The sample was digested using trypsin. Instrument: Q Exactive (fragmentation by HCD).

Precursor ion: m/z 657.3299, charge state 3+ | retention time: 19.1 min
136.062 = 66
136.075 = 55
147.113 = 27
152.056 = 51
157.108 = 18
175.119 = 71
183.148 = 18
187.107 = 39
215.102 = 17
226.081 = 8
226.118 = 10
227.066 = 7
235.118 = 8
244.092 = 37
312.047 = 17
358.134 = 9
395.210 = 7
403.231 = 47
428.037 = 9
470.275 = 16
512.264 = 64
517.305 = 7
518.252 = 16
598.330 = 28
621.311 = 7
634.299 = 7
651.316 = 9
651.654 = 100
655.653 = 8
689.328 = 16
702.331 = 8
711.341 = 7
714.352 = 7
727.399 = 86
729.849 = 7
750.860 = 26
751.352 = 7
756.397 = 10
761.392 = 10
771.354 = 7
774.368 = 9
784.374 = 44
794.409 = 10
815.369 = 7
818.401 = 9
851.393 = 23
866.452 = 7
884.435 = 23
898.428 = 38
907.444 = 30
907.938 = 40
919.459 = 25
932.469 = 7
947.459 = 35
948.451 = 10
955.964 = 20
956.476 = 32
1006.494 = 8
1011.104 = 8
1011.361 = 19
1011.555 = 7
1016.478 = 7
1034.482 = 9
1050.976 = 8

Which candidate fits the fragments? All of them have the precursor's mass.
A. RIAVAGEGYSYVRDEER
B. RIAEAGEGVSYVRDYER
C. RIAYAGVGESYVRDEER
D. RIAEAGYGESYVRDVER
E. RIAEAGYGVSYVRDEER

Best fit: D

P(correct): 0.99
Ions assigned: 136.075 imm Y; 157.108 y1-18; 175.119 y1; 187.107 int DV-28; 215.102 int DV; 403.231 y3; 470.275 b4; 512.264 y8(2+); 518.252 y4; 598.330 b6; 651.316 precursor-18(3+); 651.654 precursor-17(3+); 750.860 y13(2+); 756.397 y6-17; 761.392 b7; 784.374 b14(2+); 815.369 y14(2+); 818.401 b8; 898.428 b16(2+); 907.444 y16(2+); 907.938 y16(2+) iso1; 919.459 y7-17; 947.459 b9; 1006.494 y8-17; 1016.478 b10-18; 1034.482 b10